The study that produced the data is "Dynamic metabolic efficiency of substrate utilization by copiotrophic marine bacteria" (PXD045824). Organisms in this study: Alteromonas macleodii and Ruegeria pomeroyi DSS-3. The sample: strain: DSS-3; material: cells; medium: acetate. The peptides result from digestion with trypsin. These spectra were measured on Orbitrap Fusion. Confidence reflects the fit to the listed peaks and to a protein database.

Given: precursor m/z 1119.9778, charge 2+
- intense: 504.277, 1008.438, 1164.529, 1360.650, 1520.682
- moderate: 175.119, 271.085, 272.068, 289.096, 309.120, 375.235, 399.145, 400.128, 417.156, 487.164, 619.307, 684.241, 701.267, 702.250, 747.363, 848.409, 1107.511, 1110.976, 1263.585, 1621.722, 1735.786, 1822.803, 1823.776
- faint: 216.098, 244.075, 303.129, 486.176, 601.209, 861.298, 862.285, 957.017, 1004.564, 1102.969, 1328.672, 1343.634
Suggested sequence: QC(cam)QSNTC(cam)PVGVC(cam)TQDESLR (0.99)
PTMs: carbamidomethylation on C2, carbamidomethylation on C7 and carbamidomethylation on C12
Molecular formula: C86H143N29O35S3
Monoisotopic mass: 2237.9464 Da
Mass error: -2.4 ppm
Share of listed intensity explained: 88%
Protein match: Glutamate synthase [NADPH] large chain (gltB, Q5LLZ6)
Observed mass: 2237.941 Da
Order not shown by the fragments: Q1-C2, P8-V9, S17-L18
Ions assigned:
ion	m/z
y1	175.119
y3	375.235
y4	504.277
y5	619.307
y6	747.363
y7	848.409
y8	1008.438
y9	1107.511
y10	1164.529
y12	1360.650
y13	1520.682
y14	1621.722
y15	1735.786
y16	1822.803
b2	289.096
b3	417.156
y12-NH3	1343.634
b2-H2O	271.085
b2-NH3	272.068
b3-H2O	399.145
b3-NH3	400.128
b4-H2O	486.176
b4-NH3	487.164
b6-H2O	701.267
b6-NH3	702.250
b7-H2O	861.298
b7-NH3	862.285
precursor-H2O²⁺	1110.976
int(QS)	216.098
int(SNT)	303.129